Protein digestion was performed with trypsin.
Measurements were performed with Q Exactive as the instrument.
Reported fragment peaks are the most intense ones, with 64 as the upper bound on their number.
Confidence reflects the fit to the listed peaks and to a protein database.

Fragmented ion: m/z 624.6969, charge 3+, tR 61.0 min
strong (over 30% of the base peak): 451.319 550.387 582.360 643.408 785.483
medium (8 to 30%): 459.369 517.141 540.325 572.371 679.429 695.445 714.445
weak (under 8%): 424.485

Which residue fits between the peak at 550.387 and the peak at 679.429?
Peak-to-peak difference 129.042; matches glutamate (E), residue mass 129.043.

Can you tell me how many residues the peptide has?
13 residues.

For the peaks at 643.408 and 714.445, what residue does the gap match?
Gap 71.037: alanine (A), residue mass 71.037.

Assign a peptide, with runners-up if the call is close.
[TMTpro]-GPLAAAFSSSEVK[TMTpro]
Match probability: 99%

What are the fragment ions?
451.32 [y1+], 550.39 [y2+], 679.43 [y3+], 572.37 [b3+], 643.41 [b4+], 714.45 [b5+], 785.48 [b6+]

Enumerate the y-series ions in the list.
y1, y2 and y3.

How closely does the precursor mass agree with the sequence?
Theoretical m/z 624.6956; mass error +2.1 ppm.